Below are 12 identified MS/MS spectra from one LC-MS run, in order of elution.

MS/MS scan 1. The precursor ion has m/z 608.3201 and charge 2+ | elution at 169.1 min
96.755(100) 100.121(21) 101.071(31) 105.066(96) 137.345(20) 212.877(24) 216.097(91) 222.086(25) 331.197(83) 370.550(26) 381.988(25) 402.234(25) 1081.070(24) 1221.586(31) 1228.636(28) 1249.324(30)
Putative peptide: SQQTAQVAAPSK
P(correct): 0.90
PTMs: none | Monoisotopic mass: 1214.6255 Da | Explained intensity: 34% | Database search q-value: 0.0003
Peak annotations: imm(Q) at 101.071; b2 at 216.097; y3 at 331.197; y4 at 402.234

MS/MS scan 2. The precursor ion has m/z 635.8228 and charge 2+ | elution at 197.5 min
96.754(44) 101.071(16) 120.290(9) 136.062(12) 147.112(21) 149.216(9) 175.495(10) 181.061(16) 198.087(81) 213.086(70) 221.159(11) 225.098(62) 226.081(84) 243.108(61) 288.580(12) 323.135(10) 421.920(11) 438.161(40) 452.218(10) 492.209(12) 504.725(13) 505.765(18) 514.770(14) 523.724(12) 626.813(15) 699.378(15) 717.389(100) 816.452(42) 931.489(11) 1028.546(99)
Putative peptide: QNPDVGTGANAVK
P(correct): 0.90
PTMs: none | Monoisotopic mass: 1269.6313 Da | Explained intensity: 72% | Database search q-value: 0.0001
Peak annotations: a1 at 101.071; y1 at 147.112; PD internal at 213.086; b2-H2O at 225.098; b2-NH3 at 226.081; b2 at 243.108; b3-NH3 at 323.135; b4-NH3 at 438.161; y11-H2O 2+ at 505.765; y11 2+ at 514.770; precursor-H2O 2+ at 626.813; y8-H2O at 699.378; y8 at 717.389; y9 at 816.452; y10 at 931.489; y11 at 1028.546

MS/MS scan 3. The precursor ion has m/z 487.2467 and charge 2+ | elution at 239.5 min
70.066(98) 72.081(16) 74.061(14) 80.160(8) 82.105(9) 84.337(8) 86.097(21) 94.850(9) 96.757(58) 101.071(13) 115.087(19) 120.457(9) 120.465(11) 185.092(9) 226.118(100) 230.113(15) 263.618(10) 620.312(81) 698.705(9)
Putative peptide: GAPQPSNFR
P(correct): 0.85
PTMs: none | Monoisotopic mass: 972.4777 Da | Explained intensity: 58% | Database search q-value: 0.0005
Peak annotations: imm(P) at 70.066; a2 at 101.071; PS internal at 185.092; b3 at 226.118; y5 at 620.312

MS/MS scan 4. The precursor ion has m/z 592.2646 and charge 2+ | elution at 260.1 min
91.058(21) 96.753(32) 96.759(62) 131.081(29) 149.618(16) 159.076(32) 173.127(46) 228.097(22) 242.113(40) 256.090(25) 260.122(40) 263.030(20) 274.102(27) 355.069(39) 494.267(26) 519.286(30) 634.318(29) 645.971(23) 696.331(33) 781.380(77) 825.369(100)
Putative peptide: DGTEFDSSIGR
P(correct): 0.90
PTMs: none | Monoisotopic mass: 1182.5153 Da | Explained intensity: 24% | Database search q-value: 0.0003
Peak annotations: b3-H2O at 256.090; b3 at 274.102; y5 at 519.286; y6 at 634.318; y7 at 781.380

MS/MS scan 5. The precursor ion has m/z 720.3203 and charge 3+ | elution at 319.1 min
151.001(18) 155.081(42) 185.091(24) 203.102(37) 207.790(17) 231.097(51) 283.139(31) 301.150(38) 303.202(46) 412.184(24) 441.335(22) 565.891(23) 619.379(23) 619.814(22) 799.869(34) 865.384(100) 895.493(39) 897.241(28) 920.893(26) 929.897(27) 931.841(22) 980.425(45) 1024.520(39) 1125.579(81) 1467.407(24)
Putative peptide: GAATEMDDDQTEFETSKGVK
P(correct): 0.90
PTMs: none | Monoisotopic mass: 2157.9372 Da | Explained intensity: 73% | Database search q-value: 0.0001
Peak annotations: TE-CO internal at 203.102; TE internal at 231.097; b4-H2O at 283.139; b4 at 301.150; y3 at 303.202; b5-H2O at 412.184; y6 at 619.379; y14 2+ at 799.869; y15 2+ at 865.384; y8 at 895.493; y16-H2O 2+ at 920.893; y16 2+ at 929.897; y17 2+ at 980.425; y9 at 1024.520; y10 at 1125.579

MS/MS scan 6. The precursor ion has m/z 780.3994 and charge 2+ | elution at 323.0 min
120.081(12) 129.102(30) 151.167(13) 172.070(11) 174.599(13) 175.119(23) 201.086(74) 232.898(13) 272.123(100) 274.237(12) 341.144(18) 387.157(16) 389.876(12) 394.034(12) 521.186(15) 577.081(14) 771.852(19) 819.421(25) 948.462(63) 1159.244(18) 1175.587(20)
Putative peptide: AEALNIETTAELER
P(correct): 0.90
PTMs: none | Monoisotopic mass: 1558.7839 Da | Explained intensity: 57% | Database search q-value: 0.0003
Peak annotations: y1 at 175.119; b2 at 201.086; b3 at 272.123; y7 at 819.421; y8 at 948.462; y10 at 1175.587

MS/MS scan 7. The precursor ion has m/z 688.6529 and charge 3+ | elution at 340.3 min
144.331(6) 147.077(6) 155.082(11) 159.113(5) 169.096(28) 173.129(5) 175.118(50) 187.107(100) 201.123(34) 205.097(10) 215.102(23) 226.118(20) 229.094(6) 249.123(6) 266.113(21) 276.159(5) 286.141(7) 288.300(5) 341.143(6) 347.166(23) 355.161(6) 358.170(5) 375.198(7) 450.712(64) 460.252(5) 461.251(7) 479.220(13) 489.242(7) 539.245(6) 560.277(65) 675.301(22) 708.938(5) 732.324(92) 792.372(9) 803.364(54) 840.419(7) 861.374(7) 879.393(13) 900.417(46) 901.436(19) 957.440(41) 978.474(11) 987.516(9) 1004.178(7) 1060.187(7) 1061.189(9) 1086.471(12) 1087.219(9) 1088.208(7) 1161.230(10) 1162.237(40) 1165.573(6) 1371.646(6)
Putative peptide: FGMNDKVSVEGPAGDANAER
P(correct): 0.99
PTMs: none | Monoisotopic mass: 2062.9378 Da | Explained intensity: 70% | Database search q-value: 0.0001
Peak annotations: GP internal at 155.082; VS-CO internal at 159.113; PA internal at 169.096; y1 at 175.118; VS internal at 187.107; b2 at 205.097; GPA internal at 226.118; VEG internal at 286.141; PAGD internal at 341.143; EGPA internal at 355.161; y3-NH3 at 358.170; y3 at 375.198; y9 2+ at 450.712; y10 2+ at 479.220; y4 at 489.242; y5 at 560.277; y6 at 675.301; y7 at 732.324; b7 at 792.372; y8 at 803.364; b8 at 879.393; y9 at 900.417; y10 at 957.440; b9 at 978.474; y11 at 1086.471; y14 at 1371.646

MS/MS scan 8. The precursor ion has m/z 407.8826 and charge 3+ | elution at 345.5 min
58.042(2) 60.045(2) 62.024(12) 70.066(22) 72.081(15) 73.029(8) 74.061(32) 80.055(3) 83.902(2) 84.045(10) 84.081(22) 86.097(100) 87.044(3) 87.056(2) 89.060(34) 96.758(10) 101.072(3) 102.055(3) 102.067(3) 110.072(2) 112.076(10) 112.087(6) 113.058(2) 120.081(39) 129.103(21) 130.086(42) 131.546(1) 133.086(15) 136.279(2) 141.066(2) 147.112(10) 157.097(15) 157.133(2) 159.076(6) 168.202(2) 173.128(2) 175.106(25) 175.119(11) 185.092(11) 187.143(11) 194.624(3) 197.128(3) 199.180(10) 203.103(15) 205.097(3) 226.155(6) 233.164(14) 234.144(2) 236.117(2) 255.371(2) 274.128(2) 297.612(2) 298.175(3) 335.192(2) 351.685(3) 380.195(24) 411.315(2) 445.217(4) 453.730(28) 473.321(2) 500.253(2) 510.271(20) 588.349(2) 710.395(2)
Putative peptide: TTLFGANEGRR
P(correct): 0.99
PTMs: none | Monoisotopic mass: 1220.6262 Da | Explained intensity: 51% | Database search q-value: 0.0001
Peak annotations: a1 at 74.061; imm(E-H2O) at 84.045; imm(L/I) at 86.097; imm(N) at 87.056; imm(E) at 102.055; imm(R-NH3) at 112.087; imm(F) at 120.081; a2 at 175.106; y1 at 175.119; b2-H2O at 185.092; y3 2+ at 194.624; b2 at 203.103; FG internal at 205.097; b3-H2O at 298.175; y6 2+ at 351.685; y7 2+ at 380.195; y8-NH3 2+ at 445.217; y8 2+ at 453.730; y4-NH3 at 500.253; y9 2+ at 510.271

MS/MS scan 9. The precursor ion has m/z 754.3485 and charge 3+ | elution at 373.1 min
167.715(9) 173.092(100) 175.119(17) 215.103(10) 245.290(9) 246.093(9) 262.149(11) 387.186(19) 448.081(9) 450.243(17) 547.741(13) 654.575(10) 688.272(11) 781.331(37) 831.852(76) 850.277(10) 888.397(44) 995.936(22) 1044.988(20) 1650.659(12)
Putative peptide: TAVDVLTSVAEDHGGDEDQFR
P(correct): 0.90
PTMs: none | Monoisotopic mass: 2260.0244 Da | Explained intensity: 76% | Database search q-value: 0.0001
Peak annotations: b2 at 173.092; y1 at 175.119; VD internal at 215.103; b4 at 387.186; y3 at 450.243; y12 2+ at 688.272; y14 2+ at 781.331; y15 2+ at 831.852; y16 2+ at 888.397; y19 2+ at 1044.988

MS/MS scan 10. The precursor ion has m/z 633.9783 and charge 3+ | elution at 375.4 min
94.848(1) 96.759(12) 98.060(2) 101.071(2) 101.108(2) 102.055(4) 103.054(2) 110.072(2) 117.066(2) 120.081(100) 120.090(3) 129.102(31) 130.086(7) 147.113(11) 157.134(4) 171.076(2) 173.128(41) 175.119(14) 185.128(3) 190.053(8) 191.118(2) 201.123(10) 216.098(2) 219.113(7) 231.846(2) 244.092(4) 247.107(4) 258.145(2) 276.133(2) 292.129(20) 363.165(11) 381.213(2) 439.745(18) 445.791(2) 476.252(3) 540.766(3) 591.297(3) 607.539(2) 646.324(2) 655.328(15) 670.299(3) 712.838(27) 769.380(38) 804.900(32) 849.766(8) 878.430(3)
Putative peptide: SGFALDQTSDFASRIER
P(correct): 0.99
PTMs: none | Monoisotopic mass: 1898.9123 Da | Explained intensity: 67% | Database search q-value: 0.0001
Peak annotations: imm(Q) at 101.071; imm(E) at 102.055; a2 at 117.066; imm(F) at 120.081; AL-CO internal at 157.134; y1 at 175.119; AL internal at 185.128; FA-CO internal at 191.118; DQ-CO internal at 216.098; FA internal at 219.113; DQ internal at 244.092; GFA internal at 276.133; b3 at 292.129; b4 at 363.165; y7 2+ at 439.745; b5 at 476.252; y9 2+ at 540.766; y10 2+ at 591.297; y11-H2O 2+ at 646.324; y11 2+ at 655.328; y12 2+ at 712.838; y13 2+ at 769.380; y14 2+ at 804.900; y15 2+ at 878.430

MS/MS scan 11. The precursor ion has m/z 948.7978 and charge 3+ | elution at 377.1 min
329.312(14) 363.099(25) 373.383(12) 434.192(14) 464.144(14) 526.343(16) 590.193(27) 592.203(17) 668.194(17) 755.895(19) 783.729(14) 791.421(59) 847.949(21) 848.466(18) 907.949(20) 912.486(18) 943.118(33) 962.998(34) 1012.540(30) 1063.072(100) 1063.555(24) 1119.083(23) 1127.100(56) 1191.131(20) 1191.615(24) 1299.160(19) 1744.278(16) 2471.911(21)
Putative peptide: C[+57.0215]SDTQQTVTEIAHDRETLTVLPSSR
P(correct): 0.90
PTMs: carbamidomethylation on C1 | Monoisotopic mass: 2843.3719 Da | Explained intensity: 64% | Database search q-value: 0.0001
Peak annotations: b3 at 363.099; b4 at 464.144; b5 at 592.203; y13 2+ at 755.895; y14 2+ at 791.421; y15 2+ at 847.949; y16 2+ at 912.486; precursor-NH3 3+ at 943.118; y17 2+ at 962.998; y18 2+ at 1012.540; y19 2+ at 1063.072; y20 2+ at 1127.100; y21 2+ at 1191.131; y23 2+ at 1299.160

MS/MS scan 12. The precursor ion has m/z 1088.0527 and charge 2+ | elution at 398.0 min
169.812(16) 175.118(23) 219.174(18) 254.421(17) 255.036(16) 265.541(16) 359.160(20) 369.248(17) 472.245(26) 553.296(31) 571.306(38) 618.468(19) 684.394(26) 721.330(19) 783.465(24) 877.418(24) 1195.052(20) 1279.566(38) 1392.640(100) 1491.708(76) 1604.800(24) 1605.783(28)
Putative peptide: LSDGVVLVIDASEGVMANTER
P(correct): 0.90
PTMs: none | Monoisotopic mass: 2174.0889 Da | Explained intensity: 73% | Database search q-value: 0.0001
Peak annotations: y1 at 175.118; GVVL internal at 369.248; b5 at 472.245; b6-H2O at 553.296; b6 at 571.306; b7 at 684.394; y6 at 721.330; b8 at 783.465; y8 at 877.418; y12 at 1279.566; y13 at 1392.640; y14 at 1491.708; y15 at 1604.800

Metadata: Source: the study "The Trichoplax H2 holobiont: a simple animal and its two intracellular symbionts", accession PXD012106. Sample origin: Trichoplax sp. H2. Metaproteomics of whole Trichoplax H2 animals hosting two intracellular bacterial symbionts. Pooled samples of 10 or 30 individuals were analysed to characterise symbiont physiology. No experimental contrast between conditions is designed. Sample details: material: whole animals. Enzyme: trypsin. Acquisition details: instrument Q Exactive, fragmentation HCD.